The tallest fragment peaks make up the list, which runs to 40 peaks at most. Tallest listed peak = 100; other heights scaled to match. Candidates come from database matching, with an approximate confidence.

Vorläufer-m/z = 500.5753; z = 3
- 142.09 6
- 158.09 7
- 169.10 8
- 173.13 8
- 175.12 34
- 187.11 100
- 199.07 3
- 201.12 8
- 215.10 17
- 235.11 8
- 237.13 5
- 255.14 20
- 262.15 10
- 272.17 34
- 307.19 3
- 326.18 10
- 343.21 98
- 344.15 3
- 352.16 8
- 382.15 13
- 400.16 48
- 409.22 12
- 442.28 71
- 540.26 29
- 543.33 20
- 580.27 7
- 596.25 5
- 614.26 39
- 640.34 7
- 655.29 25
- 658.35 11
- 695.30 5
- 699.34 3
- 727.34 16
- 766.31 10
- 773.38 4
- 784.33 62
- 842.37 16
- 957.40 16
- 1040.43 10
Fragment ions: 158.09 -> y1-NH3, 169.10 -> int. AP, 173.13 -> int. TV-CO, 175.12 -> y1, 187.11 -> int. VD-CO, 201.12 -> int. TV, 215.10 -> int. VD, 235.11 -> a2, 237.13 -> int. HV, 255.14 -> y2-NH3, 272.17 -> y2, 326.18 -> y3-NH3, 343.21 -> y3, 344.15 -> int. DLD, 352.16 -> int. HVD, 382.15 -> b3-H2O, 400.16 -> b3, 442.28 -> y4, 543.33 -> y5, 596.25 -> b5-H2O, 614.26 -> b5, 640.34 -> y6-H2O, 658.35 -> y6, 699.34 -> a6, 727.34 -> b6, 773.38 -> y7, 842.37 -> b7, 957.40 -> b8, 1040.43 -> b9-H2O
Best hit: DFHVDLDDTVAPR
Confidence: confident
Mods: none; Molecular formula: C65H98N18O23; Monoisotopic mass: 1498.7052 Da; Matched intensity: 79%; Protein match: DNA topoisomerase 2-alpha (Top2a, P41516); Residues: 1493-1505; Taxon: Rattus norvegicus

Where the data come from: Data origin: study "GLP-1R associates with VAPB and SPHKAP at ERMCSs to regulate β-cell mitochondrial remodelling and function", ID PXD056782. The sample under study is from Rattus norvegicus. Sample conditions: material: beta cell line (insulinoma cells); extract: anti-FLAG co-immunoprecipitate, on-bead tryptic digest. Protein digestion was performed with trypsin. Spectra were recorded on Q Exactive using HCD fragmentation.